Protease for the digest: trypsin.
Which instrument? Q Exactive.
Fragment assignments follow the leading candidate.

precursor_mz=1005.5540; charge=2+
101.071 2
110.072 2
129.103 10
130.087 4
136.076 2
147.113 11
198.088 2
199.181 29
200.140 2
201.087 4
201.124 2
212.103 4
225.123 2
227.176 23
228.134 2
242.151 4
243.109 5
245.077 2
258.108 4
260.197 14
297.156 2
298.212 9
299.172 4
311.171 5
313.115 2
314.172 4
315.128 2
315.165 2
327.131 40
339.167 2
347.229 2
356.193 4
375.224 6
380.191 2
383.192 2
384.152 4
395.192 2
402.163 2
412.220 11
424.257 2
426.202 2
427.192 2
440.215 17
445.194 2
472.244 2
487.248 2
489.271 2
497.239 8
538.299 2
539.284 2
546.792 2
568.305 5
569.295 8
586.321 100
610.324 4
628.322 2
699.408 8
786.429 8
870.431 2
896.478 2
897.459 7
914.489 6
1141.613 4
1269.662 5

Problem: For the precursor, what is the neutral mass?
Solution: 2009.093 Da, which is the difference m/z − 1.00728 multiplied by 2.

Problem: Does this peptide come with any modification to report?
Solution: No modification to report.

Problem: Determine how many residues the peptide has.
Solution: Residue count: 19.

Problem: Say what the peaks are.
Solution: 586.321: y5, 327.131: internal PND, 199.181: a2, 227.176: b2, 440.215: internal IPND, 260.197: y2, 147.113: y1, 412.220: internal SIPN, 129.103: y1-18, 298.212: b3, 786.429: y7, 569.295: y5-17, 699.408: y6, 897.459: y8-17, 375.224: y3, 914.489: y8, 1269.662: y11, 243.109: internal QN, 568.305: y5-18, 610.324: b7-18, 212.103: internal PN, 130.087: y1-17, 314.172: internal IAE, 1141.613: y10, 242.151: internal IQ, 258.108: internal AEG, 201.087: internal AE, 356.193: internal IQN, 201.124: internal SI, 200.140: internal NI-28, 896.478: y8-18, 101.071: imm(Q), 315.165: internal GGSI, 315.128: internal AEGG, 489.271: y4, 472.244: y4-17, 228.134: internal NI, 628.322: b7

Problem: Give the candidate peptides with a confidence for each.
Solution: IIAEGGSIQNIQSIPNDIK 0.90